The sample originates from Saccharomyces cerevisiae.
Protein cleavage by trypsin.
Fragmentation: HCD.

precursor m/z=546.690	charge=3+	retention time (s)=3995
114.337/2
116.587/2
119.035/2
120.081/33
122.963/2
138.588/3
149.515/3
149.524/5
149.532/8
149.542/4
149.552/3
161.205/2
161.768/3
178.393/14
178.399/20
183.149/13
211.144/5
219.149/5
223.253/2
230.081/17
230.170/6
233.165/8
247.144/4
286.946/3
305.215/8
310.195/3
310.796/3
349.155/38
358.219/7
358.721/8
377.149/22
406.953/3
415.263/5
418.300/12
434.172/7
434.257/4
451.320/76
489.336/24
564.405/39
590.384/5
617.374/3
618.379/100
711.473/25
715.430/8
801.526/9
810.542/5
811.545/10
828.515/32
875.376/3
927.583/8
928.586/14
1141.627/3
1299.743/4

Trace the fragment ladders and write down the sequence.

In neutral form, the 3+ precursor at m/z 546.690 has a mass of 1637.048 Da.

y ions read from the C-terminal end; the starting point is water plus a proton (19.018):
y1 451.320: +432.302 = K(+304.21)
y2 564.405: +113.085 = L/I
y3 711.473: +147.068 = F
y4 810.542: +99.069 = V
The gap from the last y ion to the whole peptide (MH+) is 827.51, which corresponds to an open gap

The b-ion series, read from the N-terminus, with a start of 1.007 (one proton):
b1 418.300: +417.293 = L/I with the terminal +304.21
b2 489.336: +71.036 = A
b3 618.379: +129.043 = E
b4 715.430: +97.051 = P
b5 828.515: +113.085 = L/I
b6 927.583: +99.068 = V
MH+ minus water minus the last b ion: 692.46 = an open gap

Match: (+304.21)-LAEPIVFLK(+304.21), calculated mass 1637.041 Da. Caveat: nothing in these steps tells L from I.

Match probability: 0.99
Fragment ions:
F immonium 120.08
PI-CO internal 183.15
PI internal 211.14
VF-CO internal 219.15
VF internal 247.14
whole tag 305.22
b(1) 418.30
y(1) 451.32
b(2) 489.34
y(2) 564.41
a(3) 590.38
b(3) 618.38
y(3) 711.47
b(4) 715.43
y(4) 810.54
b(5) 828.52
b(6) 927.58